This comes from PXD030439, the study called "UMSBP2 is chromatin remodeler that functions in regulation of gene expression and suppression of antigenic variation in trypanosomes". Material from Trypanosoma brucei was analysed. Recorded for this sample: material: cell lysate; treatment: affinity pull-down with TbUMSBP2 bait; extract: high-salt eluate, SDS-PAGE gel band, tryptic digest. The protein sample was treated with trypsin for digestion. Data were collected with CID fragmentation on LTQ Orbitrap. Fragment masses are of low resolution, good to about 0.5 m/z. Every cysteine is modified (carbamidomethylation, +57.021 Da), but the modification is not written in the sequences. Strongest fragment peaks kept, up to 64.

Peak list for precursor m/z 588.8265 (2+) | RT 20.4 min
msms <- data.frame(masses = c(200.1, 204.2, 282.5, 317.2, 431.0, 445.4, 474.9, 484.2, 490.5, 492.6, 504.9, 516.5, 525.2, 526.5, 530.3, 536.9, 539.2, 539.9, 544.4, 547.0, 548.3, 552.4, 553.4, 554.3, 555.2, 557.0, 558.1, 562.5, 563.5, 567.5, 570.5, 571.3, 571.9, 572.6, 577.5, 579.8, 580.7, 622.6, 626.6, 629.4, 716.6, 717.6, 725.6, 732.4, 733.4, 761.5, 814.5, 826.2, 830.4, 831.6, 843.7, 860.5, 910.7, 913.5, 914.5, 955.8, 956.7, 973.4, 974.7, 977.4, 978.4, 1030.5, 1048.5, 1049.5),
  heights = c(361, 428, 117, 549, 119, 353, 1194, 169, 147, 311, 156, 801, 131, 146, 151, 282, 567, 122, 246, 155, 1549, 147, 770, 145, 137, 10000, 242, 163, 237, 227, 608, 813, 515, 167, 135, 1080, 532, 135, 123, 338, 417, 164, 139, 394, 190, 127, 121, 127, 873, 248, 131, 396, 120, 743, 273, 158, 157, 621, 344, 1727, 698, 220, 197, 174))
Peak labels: y2 +GK (204.2), y3 +L (317.2), y4 +Q (445.4), y5 +A (516.5), y6 +L (629.4), y7 +S (716.6), y8 +N (830.4), y9 +M(ox) (977.4), y10²⁺ +K (553.4), b2 +AK (200.1), b5 +M(ox)NS (548.3), b7 +LA (732.4), b8 +Q (860.5), b9 +L (973.4), b10 +G (1030.5), precursor-H2O²⁺ (579.8), y7 isotope (717.6), b7 isotope (733.4), y8 isotope (831.6), y9 isotope (978.4)
Rank 1: AKM(ox)NSLAQLGK (prob. 99%)
Modified residues: oxidation on M3
Formula: C49H89N15O16S
Calculated mass: 1175.6332 Da
Explained intensity: 37%
Bonds covered: 10 of 10
Organism: Trypanosoma brucei
Neutral mass: 1175.638 Da